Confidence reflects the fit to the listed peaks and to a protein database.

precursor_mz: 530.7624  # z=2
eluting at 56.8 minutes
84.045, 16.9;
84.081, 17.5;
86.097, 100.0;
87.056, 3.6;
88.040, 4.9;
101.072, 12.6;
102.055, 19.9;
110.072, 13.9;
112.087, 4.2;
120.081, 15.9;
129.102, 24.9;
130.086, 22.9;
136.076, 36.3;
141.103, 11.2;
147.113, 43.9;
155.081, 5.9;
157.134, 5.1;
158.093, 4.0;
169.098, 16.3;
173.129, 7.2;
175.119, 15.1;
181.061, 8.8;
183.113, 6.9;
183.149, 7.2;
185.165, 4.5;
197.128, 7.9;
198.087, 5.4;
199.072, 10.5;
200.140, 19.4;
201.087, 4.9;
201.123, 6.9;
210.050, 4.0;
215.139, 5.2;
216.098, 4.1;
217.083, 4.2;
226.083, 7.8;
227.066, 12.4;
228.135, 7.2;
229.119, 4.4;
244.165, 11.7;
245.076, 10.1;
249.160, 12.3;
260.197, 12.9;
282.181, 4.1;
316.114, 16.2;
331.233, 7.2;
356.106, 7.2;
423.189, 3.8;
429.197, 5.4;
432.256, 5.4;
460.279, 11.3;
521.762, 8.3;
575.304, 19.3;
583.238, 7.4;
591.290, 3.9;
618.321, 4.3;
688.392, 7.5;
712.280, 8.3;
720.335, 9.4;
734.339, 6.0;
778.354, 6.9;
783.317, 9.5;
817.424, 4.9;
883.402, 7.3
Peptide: QDELDEAIK, 99%
Modifications: none
Chemical formula: C44H73N11O19
Error: +1.7 ppm
Intensity explained: 60%
Bonds covered: 7 of 8
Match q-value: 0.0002
Protein: Signal recognition particle subunit SRP72 (srpa-72, P91240)
Protein positions: 88-96
Order taken from the database: Q1-D2
Annotation: 147.11 y1, 260.20 y2, 331.23 y3, 460.28 y4, 575.30 y5, 688.39 y6, 817.42 y7, 129.10 y1-H2O, 130.09 y1-NH3, 226.08 b2-H2O, 227.07 b2-NH3, 356.11 b3-NH3, 583.24 b5-H2O, 712.28 b6-H2O, 783.32 b7-H2O, 101.07 a1, 216.10 a2, 521.76 parent-H2O^2, 201.09 int EA, 201.12 int LD-CO, 217.08 int DE-CO, 229.12 int LD, 245.08 int DE, 316.11 int DEA, 429.20 int LDEA, 84.05 Imm-E-H2O, 84.08 Imm-K-NH3, 86.10 Imm-L/I, 88.04 Imm-D, 102.06 Imm-E

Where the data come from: Species listed for the study: Caenorhabditis elegans and Homo sapiens. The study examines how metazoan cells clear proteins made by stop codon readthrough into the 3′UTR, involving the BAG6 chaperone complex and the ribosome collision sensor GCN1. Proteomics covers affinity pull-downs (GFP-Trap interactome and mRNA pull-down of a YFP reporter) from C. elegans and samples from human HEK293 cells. Protease used: trypsin. MS instrument: Q Exactive HF | fragmentation: HCD.